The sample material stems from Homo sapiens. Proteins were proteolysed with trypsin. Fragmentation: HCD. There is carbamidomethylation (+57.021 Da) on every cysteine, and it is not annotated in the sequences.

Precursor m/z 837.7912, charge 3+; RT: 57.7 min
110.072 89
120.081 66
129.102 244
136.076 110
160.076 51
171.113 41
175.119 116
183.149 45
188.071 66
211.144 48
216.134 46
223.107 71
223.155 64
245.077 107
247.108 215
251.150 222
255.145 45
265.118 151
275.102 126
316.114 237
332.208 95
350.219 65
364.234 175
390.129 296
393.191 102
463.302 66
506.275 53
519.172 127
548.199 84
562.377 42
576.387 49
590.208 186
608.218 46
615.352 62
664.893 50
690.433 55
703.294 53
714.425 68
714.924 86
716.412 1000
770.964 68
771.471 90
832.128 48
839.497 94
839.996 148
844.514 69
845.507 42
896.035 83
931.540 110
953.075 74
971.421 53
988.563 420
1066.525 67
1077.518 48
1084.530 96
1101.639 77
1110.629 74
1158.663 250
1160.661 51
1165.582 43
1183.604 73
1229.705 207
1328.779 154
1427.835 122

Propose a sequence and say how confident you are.
  (+42.01)-SYDEAILHLVVAGLGSKPLISMR 99%

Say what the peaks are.
716.41 = y6 | 988.56 = y9 | 390.13 = b3-H2O | 1158.66 = y11 | 316.11 = internal-DEA | 251.15 = internal-LH | 1229.71 = y12 | 590.21 = b5-H2O | 364.23 = internal-ILH | 1328.78 = y13 | 265.12 = a2 | 840.00 = y16^2 13C | 519.17 = b4-H2O | 275.10 = b2-H2O | 1427.84 = y14 | 175.12 = y1 | 136.08 = imm Y | 931.54 = y8 | 245.08 = internal-DE | 393.19 = y3 | 1084.53 = b9 | 839.50 = y16^2 | 771.47 = y15^2 13C | 110.07 = imm H | 714.92 = y14^2 13C | 896.04 = y17^2 | 1101.64 = y10 | 1183.60 = b10 | 844.51 = y7 | 714.43 = y14^2 | 770.96 = y15^2 | 1066.53 = b9-H2O | 463.30 = internal-LHLV | 350.22 = internal-HLV | 223.16 = internal-LH-CO | 615.35 = y12^2 | 506.28 = y4 | 703.29 = b6-H2O | 664.89 = y13^2 | 211.14 = internal-PL | 832.13 = p-NH3^3 | 608.22 = b5 | 216.13 = internal-SK | 183.15 = internal-PL-CO | 1165.58 = b10-H2O | 171.11 = internal-VA

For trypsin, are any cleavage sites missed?
None present.

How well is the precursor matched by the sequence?
m/z calculated: 837.7928. Resulting error: -2.0 ppm.

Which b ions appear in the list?
b5, b9 and b10.

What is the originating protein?
Butyrophilin subfamily 2 member A1 (BTN2A1, Q7KYR7), residues 132 to 154.